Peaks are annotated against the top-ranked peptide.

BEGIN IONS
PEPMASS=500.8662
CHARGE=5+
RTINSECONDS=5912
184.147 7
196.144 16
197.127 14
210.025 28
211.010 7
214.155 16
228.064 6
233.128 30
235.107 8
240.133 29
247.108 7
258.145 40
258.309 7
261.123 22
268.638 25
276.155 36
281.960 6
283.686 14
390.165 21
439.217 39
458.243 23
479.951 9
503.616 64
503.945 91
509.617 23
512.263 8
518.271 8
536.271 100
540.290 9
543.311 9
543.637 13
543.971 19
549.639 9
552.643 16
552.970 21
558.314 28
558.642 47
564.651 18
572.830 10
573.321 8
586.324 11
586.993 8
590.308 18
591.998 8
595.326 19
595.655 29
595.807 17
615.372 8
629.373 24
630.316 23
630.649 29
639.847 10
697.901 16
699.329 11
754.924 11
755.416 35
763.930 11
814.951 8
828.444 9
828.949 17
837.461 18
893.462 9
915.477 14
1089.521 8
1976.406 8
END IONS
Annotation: y2 276.16 | y3 439.22 | y4 536.27 | y4(2+) 268.64 | y5 699.33 | y15(3+) 630.32 | b13(2+) 763.93 | b13(3+) 509.62 | b14(2+) 837.46 | b14(3+) 558.64 | y2-H2O 258.15 | b10-NH3(2+) 572.83 | b11-NH3(2+) 629.37 | b12-NH3(2+) 697.90 | b13-H2O(2+) 754.92 | b13-NH3(2+) 755.42 | b14-H2O(2+) 828.44 | b14-NH3(2+) 828.95 | a2 214.16 | internal-PYE 390.17 | y15(3+) isotope 630.65
Sequence: QIEKLPRPQALHDFQYPYEK - 90%
Calculated mass: 2499.2910 Da
Precursor mass error: +1.4 ppm
Share of listed intensity explained: 43%
Backbone bonds with an ion: 7 of 19
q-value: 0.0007
Measured neutral mass: 2499.295 Da
Order taken from the database: Q1-L5, P6-D13, E19-K20

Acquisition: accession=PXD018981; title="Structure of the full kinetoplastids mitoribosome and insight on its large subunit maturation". Species listed for the study: Leishmania tarentolae and Trypanosoma cruzi cruzi. The proteins were cleaved with trypsin. Spectrometer: Q Exactive.